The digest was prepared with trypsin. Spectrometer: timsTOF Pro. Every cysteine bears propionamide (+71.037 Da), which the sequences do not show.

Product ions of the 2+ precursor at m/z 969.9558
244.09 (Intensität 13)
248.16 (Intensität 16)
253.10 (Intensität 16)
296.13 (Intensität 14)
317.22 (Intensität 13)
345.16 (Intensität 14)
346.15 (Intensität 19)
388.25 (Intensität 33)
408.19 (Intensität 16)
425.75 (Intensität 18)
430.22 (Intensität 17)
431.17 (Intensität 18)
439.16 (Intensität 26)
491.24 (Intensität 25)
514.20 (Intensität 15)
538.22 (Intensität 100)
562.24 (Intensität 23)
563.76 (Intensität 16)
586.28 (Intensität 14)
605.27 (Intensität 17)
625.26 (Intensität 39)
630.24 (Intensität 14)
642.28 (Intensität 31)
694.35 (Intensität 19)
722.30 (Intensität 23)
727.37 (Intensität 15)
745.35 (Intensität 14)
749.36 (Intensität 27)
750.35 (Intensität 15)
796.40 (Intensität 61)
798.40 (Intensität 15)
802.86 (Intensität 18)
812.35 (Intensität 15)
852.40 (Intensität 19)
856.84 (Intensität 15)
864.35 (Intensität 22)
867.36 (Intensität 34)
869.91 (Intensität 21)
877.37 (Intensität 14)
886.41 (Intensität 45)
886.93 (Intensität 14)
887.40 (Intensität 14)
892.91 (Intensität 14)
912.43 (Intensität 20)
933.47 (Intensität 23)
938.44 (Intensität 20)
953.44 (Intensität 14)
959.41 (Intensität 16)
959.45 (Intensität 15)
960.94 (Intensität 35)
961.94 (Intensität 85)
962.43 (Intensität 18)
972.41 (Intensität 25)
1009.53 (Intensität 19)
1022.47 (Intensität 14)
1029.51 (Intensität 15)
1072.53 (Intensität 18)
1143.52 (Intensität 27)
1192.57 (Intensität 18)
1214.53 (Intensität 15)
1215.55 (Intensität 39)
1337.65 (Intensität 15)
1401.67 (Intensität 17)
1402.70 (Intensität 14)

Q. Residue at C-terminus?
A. Lysine, symbol K.

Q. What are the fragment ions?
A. 317.22 = y3+ +IGK; 388.25 = y4+ +A; 796.40 = y7+ +ACY; 959.45 = y8+ +Y; 1072.53 = y9+ +L; 1401.67 = y12+ +SNQ; 912.43 = y16++; 439.16 = b4+; 538.22 = b5+ +V; 625.26 = b6+ +S; 867.36 = b8+ +NQ; 1143.52 = b10+ +LY; 1214.53 = b11+ +A; 962.43 = b9-H2O+; 960.94 = precursor-H2O++

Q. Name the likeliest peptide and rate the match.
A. DHADVSNQLYACYAIGK
Conf.: 99%

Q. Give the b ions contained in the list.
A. b4, b5, b6, b8, b10 and b11.